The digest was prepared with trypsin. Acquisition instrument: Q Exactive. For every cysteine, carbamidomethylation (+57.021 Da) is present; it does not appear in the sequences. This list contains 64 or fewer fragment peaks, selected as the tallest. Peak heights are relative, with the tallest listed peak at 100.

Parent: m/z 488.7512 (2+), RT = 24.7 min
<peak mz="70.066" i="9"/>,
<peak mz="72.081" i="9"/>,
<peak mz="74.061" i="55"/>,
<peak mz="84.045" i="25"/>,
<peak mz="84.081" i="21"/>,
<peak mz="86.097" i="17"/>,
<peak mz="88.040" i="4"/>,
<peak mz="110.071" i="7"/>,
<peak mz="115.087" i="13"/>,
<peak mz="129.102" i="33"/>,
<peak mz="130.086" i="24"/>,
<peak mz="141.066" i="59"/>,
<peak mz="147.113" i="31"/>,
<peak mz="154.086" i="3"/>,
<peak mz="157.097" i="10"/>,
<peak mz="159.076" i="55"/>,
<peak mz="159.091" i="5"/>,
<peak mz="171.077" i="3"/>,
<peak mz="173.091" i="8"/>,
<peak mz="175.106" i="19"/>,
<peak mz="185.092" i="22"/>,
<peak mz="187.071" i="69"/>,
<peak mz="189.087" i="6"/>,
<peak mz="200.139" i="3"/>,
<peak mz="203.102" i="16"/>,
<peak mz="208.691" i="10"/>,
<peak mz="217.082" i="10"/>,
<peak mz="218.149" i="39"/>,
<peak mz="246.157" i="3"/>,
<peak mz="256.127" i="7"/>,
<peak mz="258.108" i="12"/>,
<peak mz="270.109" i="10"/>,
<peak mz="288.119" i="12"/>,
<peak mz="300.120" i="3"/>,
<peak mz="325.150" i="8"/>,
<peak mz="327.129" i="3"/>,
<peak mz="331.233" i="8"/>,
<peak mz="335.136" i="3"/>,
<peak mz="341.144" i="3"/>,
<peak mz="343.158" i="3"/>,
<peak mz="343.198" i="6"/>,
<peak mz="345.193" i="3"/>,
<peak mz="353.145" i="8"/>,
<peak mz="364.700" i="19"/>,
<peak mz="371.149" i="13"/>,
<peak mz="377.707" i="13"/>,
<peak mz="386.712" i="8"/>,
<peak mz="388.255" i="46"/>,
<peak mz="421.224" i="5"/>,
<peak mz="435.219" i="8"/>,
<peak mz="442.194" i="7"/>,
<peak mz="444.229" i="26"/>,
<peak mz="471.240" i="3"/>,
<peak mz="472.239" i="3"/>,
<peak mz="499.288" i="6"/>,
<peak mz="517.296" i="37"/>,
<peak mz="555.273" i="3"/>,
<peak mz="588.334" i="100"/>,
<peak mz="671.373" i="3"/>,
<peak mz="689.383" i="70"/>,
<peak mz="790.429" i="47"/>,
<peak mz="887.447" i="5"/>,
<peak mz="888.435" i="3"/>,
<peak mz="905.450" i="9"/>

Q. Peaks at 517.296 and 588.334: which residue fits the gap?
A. Observed difference: 71.038. Matching residue: alanine (A). Residue mass: 71.037.

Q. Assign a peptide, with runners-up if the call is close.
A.
- ADTTAEGLAK [very high, 99%]

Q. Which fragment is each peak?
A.
y6: 588.334
y7: 689.383
b2: 187.071
T immonium: 74.061
a2: 159.076
y8: 790.429
y4: 388.255
y2: 218.149
y5: 517.296
y1-H2O: 129.102
y1: 147.113
y9-H2O^2: 444.229
E-H2O immonium: 84.045
y1-NH3: 130.086
int. TT-H2O: 185.092
K-NH3 immonium: 84.081
int. TT-CO: 175.106
L/I immonium: 86.097
int. TT: 203.102
b3: 288.119
int. AEG: 258.108
b3-H2O: 270.109
int. DT: 217.082
y9: 905.450
int. TA: 173.091
y8-H2O^2: 386.712
y3: 331.233
b5-H2O: 442.194
int. DT-CO: 189.087
y5-H2O: 499.288
y9-H2O: 887.447
D immonium: 88.040
y2-H2O: 200.139
y9-NH3: 888.435
y7-H2O: 671.373
y7^2: 345.193